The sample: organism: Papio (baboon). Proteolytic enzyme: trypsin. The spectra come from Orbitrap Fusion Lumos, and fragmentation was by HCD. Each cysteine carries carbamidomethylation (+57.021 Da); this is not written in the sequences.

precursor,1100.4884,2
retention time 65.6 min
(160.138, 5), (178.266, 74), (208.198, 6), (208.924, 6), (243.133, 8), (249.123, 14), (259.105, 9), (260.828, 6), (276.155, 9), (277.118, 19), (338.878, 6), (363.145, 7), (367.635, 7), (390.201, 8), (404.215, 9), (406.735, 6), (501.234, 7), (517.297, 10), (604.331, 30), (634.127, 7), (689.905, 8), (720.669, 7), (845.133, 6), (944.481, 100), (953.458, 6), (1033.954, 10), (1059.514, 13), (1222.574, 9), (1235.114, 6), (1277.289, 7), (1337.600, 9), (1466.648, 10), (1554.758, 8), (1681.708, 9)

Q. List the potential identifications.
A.
1. EFLESQEDYDPGWSLQEK, 0.99

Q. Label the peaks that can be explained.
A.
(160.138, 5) ?, (178.266, 74) ?, (208.198, 6) ?, (208.924, 6) ?, (243.133, 8) int LE, (249.123, 14) a2, (259.105, 9) b2-18, (260.828, 6) ?, (276.155, 9) y2, (277.118, 19) b2, (338.878, 6) ?, (363.145, 7) ?, (367.635, 7) ?, (390.201, 8) b3, (404.215, 9) y3, (406.735, 6) ?, (501.234, 7) b4-18, (517.297, 10) y4, (604.331, 30) y5, (634.127, 7) ?, (689.905, 8) ?, (720.669, 7) ?, (845.133, 6) ?, (944.481, 100) y8, (953.458, 6) ?, (1033.954, 10) ?, (1059.514, 13) y9, (1222.574, 9) y10, (1235.114, 6) ?, (1277.289, 7) ?, (1337.600, 9) y11, (1466.648, 10) y12, (1554.758, 8) ?, (1681.708, 9) ?

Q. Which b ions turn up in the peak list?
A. b2 and b3.

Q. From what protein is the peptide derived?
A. ADP-ribosylation factor GTPase-activating protein 1 (ARFGAP1, A0A2I3MFJ5, Papio anubis), residues 85 to 102.

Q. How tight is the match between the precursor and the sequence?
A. The theoretical value, m/z 1100.4895, yields a relative error of -1.0 ppm.

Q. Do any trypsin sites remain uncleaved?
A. No.